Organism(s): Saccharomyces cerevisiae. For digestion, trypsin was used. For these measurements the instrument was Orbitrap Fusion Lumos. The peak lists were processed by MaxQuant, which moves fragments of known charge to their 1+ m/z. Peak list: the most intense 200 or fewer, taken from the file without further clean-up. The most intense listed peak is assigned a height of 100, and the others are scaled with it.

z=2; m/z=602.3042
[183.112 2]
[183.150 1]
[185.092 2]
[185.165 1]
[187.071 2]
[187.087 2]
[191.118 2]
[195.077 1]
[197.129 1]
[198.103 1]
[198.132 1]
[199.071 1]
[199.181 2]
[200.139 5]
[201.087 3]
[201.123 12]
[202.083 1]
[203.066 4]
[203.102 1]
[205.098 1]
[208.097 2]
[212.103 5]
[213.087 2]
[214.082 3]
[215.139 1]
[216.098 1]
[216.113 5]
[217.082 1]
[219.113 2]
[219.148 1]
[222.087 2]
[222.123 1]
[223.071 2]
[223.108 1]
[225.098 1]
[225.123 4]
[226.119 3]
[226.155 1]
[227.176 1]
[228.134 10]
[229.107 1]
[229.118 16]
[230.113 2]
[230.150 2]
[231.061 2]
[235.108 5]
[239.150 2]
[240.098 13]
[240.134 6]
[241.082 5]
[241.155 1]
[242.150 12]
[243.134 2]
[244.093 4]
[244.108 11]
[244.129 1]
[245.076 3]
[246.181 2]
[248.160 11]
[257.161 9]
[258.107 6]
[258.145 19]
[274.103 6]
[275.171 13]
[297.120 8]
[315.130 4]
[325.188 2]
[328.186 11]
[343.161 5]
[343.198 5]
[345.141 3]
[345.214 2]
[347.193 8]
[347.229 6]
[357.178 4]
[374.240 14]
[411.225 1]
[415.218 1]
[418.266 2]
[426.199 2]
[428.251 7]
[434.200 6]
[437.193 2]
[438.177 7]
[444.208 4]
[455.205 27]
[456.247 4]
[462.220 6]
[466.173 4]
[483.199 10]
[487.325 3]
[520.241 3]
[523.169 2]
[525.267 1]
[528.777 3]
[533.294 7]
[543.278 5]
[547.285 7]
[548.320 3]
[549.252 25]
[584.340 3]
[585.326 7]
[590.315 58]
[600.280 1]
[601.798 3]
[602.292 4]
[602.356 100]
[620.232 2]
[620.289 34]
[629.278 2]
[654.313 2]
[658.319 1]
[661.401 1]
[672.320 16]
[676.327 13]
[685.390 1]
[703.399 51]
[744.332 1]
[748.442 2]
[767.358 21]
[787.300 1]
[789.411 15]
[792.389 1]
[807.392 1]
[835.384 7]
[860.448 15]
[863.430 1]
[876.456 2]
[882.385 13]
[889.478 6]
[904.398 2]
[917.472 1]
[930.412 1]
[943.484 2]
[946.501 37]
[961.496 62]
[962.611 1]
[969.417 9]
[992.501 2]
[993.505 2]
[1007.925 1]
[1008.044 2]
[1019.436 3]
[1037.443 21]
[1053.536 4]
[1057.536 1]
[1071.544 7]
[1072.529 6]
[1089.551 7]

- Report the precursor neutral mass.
  Neutral mass = 2 × (m/z − 1.00728) = 1202.594 Da.

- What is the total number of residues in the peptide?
  It contains 11 residues.

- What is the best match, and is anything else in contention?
  EQGWIGGEVTK - high

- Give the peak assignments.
    228.134 internal IGG
  230.113 a2
  230.150 y2-H2O
  240.098 b2-H2O
  241.082 b2-NH3
  244.093 internal GGE
  248.160 y2
  258.107 b2
  258.145 y5-H2O++
  297.120 b3-H2O
  315.130 b3
  343.161 internal GGEV
  343.198 y7-H2O++
  347.229 y3
  357.178 internal IGGE
  483.199 b4-H2O
  528.777 y10-H2O++
  533.294 y5
  590.315 y6
  685.390 y7-H2O
  703.399 y7
  889.478 y8
  946.501 y9
  1057.536 y10-NH3

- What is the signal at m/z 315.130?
  The ion at m/z 315.130 is b3, corresponding to the first 3 residues (EQG), charge 1+.